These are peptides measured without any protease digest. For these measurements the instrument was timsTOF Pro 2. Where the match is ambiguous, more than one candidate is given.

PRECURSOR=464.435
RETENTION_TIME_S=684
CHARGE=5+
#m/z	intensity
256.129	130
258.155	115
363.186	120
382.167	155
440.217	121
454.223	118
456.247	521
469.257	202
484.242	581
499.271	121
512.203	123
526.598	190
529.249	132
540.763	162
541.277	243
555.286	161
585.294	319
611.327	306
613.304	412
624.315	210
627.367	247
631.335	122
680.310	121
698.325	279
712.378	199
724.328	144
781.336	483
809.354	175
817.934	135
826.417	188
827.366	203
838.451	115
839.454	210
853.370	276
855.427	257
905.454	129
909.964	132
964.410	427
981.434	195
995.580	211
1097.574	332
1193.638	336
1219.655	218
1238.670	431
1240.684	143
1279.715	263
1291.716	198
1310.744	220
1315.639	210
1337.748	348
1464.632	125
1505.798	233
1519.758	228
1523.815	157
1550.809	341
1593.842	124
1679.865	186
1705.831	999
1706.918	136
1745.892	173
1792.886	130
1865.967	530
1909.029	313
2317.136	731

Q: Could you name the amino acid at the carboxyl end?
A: Histidine, written H.

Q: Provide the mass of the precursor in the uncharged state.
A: 2317.139 Da, the result of (m/z minus 1.00728) times 5.

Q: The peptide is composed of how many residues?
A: 19 residues long.

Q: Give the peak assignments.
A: y(3) +PEH = 382.167; y(6) +DRA = 724.328; y(7) +E = 853.370; y(8) +Q = 981.434; y(9)++ +V = 540.763; y(13)+++ = 526.598; y(14) +K = 1705.831; b(2) +RT = 258.155; b(4) +PE = 484.242; b(5) +E = 613.304; b(10) = 1238.670; b(11) +V = 1337.748; b(14)++ +QED = 855.427; b(15) +R = 1865.967; y(8)-NH3 = 964.410; b(10)-NH3++ = 611.327; a(4) = 456.247; a(5) = 585.294; DRAP internal = 440.217

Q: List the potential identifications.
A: RTPEEKDRILVQEDRAPEH
P(correct): 99%
Other candidates: none found

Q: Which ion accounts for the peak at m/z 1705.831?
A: Ion y(14) is the peak at m/z 1705.831: the last 14 residues (KDRILVQEDRAPEH), charge 1+.